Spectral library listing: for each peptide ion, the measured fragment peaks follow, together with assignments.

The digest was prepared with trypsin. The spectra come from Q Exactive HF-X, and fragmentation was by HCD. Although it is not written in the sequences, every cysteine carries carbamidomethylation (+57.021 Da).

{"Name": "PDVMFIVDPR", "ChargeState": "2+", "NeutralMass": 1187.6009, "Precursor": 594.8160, "productMz": [120.083,147.115,175.121,185.094,213.090,233.168,254.164,255.148,260.200,272.175,279.120,284.164,312.159,318.149,336.160,349.192,367.199,392.205,407.271,415.206,443.202,449.245,486.274,562.276,590.272,599.359,675.363,703.357,746.429,877.471,917.454,976.541,1091.570], "int": [2,1,6,5,27,1,2,3,3,100,2,3,27,4,4,1,1,1,2,3,6,1,2,4,7,5,1,2,10,8,2,4,3], "ion": ["immonium F","","y1","a2","b2","","y2-H2O","y2-NH3","","y2","internal MF","a3","b3","","","","","internal MFI","","a4","b4","","y4","a5","b5","y5","a6","b6","y6","y7","b8","y8","y9"]}
Posterior probability: 99%